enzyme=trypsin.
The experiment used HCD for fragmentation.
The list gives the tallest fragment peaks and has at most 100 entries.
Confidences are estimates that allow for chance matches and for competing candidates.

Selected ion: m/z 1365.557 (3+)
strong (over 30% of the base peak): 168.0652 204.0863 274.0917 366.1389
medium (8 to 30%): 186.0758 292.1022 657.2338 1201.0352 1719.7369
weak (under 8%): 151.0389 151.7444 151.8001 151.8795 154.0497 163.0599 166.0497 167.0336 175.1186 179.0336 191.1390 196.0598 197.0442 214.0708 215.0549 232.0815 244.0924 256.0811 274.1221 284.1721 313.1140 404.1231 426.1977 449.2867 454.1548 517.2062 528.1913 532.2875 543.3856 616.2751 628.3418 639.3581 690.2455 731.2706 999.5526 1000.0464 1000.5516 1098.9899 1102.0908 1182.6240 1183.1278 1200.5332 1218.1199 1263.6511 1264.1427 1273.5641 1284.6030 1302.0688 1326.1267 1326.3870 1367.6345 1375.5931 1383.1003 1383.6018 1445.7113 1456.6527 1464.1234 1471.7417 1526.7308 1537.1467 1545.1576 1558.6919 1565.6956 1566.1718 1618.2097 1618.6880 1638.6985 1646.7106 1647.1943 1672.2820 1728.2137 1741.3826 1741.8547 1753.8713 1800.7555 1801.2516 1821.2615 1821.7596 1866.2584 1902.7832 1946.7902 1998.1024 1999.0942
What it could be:
1. DQC(+57.02)IVDDITYNVN(+1897.68)DTFHK	0.90
Formula: C167H260N30O86S
Calculated monoisotopic mass: 4093.6615 Da
Intensity explained: 68%
Order not fixed by the main ion series: D1-Q2, D6-D14, T15-F16, H17-K18
Peak labels: 204.0863 (HexNAc oxonium), 366.1389 (HexHexNAc oxonium), 274.0917 (NeuAc-H2O oxonium), 168.0652 (HexNAc-2H2O oxonium), 186.0758 (HexNAc-H2O oxonium), 292.1022 (NeuAc oxonium), 657.2338 (HexHexNAcNeuAc oxonium), 1201.0352 (Y1^2+ M+1), 1200.5332 (Y1^2+), 528.1913 (Hex2HexNAc oxonium), 404.1231 (b3), 1302.0688 (Y2^2+), 1383.6018 (Y3^2+ M+1), 244.0924 (b2), 1273.5641 (Y1+Fuc^2+), 517.2062 (b4), 284.1721 (y2), 1464.1234 (Y4^2+), 1098.9899 (Y0^2+), 274.1221 (internal C(+57.02)I), 1383.1003 (Y3^2+), 1545.1576 (Y5^2+), 532.2875 (y4), 616.2751 (b5)